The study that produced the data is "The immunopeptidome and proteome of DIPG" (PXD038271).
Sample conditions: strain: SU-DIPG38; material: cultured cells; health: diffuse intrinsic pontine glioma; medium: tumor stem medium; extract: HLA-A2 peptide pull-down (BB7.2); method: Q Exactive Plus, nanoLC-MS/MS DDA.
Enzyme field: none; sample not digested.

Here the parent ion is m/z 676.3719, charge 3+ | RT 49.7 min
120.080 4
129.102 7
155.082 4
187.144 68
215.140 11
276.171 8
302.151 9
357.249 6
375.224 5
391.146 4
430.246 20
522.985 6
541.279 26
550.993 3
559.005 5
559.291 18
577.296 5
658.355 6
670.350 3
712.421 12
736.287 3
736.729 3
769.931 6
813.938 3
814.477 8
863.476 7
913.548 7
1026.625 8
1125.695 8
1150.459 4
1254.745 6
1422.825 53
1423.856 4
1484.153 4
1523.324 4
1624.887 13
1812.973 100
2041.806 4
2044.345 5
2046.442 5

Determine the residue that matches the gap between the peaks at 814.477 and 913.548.
Taking the difference yields 99.071, in agreement with valine (V), residue mass 99.068.

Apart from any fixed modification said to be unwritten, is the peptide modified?
Modifications to report: none.

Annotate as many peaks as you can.
y3 (357.249); y7 (814.477); y8 (913.548); y9 (1026.625); y10 (1125.695); y11 (1254.745); y13 (1422.825); y15 (1624.887); y16++ (863.476); y17 (1812.973); b2 (215.140); y1-H2O (129.102); a2 (187.144); internal STSD (391.146)

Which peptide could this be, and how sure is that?
- TISTSDPAEVLVKNSQPIK (confidence 99%)